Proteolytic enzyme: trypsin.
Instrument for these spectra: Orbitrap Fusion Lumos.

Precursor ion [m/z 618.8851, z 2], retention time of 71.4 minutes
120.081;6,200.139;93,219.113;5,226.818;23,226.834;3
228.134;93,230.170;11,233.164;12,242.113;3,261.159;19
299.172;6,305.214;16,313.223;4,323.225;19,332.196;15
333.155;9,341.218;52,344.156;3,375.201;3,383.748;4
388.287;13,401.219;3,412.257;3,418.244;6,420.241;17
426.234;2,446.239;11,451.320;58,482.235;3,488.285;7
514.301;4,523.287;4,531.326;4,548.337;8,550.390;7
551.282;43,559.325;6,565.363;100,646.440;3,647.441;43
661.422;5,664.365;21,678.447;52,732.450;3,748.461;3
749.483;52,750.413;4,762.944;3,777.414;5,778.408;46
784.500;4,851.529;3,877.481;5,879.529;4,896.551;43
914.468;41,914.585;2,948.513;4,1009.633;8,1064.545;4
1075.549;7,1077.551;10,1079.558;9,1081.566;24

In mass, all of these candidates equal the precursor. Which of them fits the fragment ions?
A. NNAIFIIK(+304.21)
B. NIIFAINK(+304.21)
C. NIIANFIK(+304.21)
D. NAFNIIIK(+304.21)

Candidate B, NIIFAINK(+304.21).

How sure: 99%
Peak assignments: 120.081 (imm(F)) | 200.139 (a2) | 219.113 (int(FA)) | 228.134 (b2) | 233.164 (int(IF-CO)) | 261.159 (int(IF)) | 299.172 (int(AIN)) | 305.214 (tag ion) | 313.223 (a3) | 332.196 (int(IFA)) | 341.218 (b3) | 446.239 (int(FAIN)) | 451.320 (y1) | 488.285 (b4) | 531.326 (a5) | 548.337 (y2-NH3) | 559.325 (b5) | 565.363 (y2) | 661.422 (y3-NH3) | 678.447 (y3) | 732.450 (y4-NH3) | 749.483 (y4) | 879.529 (y5-NH3) | 896.551 (y5) | 1009.633 (y6)